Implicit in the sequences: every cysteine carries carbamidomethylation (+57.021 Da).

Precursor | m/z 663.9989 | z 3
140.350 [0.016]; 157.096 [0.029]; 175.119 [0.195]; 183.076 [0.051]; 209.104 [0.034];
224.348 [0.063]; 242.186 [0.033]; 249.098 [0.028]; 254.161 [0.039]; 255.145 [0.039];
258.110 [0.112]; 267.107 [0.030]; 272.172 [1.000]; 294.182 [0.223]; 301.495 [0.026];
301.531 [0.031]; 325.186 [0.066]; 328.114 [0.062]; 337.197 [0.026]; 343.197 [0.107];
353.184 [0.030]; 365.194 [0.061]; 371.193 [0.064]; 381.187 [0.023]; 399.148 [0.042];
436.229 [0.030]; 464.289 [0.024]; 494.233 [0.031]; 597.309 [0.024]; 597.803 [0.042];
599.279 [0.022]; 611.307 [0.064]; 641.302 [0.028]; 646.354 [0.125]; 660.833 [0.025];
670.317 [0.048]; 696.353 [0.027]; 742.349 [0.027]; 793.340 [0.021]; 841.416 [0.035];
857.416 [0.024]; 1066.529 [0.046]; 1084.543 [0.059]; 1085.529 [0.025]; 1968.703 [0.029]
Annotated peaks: 175.119 (y1 +R) | 272.172 (y2 +P) | 599.279 (y5 +PDD) | 670.317 (y6 +A) | 157.096 (b2 +GV) | 365.194 (b4 +AH) | 494.233 (b5 +E) | 641.302 (b6 +F) | 742.349 (b7 +T) | 841.416 (b8 +V) | 1084.543 (b11 +VSG) | 611.307 (b12++ +H) | 660.833 (b13++ +V) | 696.353 (b14++ +A) | 254.161 (y2-H2O) | 255.145 (y2-NH3) | 1066.529 (b11-H2O) | 337.197 (a4) | 209.104 (int(AH)) | 249.098 (int(HE-H2O)) | 267.107 (int(HE)) | 328.114 (int(PDD)) | 343.197 (int(VVSG)) | 381.187 (int(VSGH)) | 399.148 (int(APDD))
Assignment: GVAHEFTVVSGHVAPDDPR - 99%
Modified residues: none; Molecular formula: C87H132N26O28; Calculated monoisotopic mass: 1988.9704 Da; Precursor mass error: +2.2 ppm; Share of listed intensity explained: 67%; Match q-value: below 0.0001; Protein: Uroporphyrinogen-III C-methyltransferase (cobA, A0ABY6I2D4); Protein positions: 302-320

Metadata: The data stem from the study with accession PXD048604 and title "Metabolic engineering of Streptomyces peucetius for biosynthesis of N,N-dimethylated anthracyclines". Species sampled: Streptomyces peucetius subsp. caesius. The protein sample was treated with trypsin for digestion. Spectra from Q Exactive HF, fragmentation method HCD.